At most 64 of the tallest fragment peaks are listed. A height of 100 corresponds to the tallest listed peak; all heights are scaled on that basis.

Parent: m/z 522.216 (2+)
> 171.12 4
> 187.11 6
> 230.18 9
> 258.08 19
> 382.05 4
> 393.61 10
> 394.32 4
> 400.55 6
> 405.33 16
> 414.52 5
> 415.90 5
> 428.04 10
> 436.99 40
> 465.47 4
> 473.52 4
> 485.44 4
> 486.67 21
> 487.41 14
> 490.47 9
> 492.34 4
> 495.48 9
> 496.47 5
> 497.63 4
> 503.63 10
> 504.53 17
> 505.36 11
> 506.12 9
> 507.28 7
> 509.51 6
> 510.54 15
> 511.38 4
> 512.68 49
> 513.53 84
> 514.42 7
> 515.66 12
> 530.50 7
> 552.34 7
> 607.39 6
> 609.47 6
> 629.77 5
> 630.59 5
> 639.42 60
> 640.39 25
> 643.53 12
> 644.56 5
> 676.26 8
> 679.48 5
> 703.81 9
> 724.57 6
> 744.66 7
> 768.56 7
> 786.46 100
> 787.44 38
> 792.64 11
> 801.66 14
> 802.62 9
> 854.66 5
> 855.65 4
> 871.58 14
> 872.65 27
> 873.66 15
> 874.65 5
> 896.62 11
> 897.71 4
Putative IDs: {"AWM[Oxidation]SDFDR": "99%"}
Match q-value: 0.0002
Fragment assignments: 230.18 -> a2, 405.33 -> b3, 492.34 -> b4, 513.53 -> p-18^2, 552.34 -> y4, 607.39 -> b5, 639.42 -> y5, 640.39 -> y5 M+1, 786.46 -> y6, 787.44 -> y6 M+1

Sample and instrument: This sample is of Selaginella moellendorffii origin. Conditions of this sample: run type: fraction series; material: green tissue; extract: native protein extract, size exclusion chromatography; fraction: SEC fraction 05. Protease used: trypsin. Data were collected on Orbitrap Fusion Lumos. Low-resolution MS/MS; allow 0.5 m/z on fragment masses.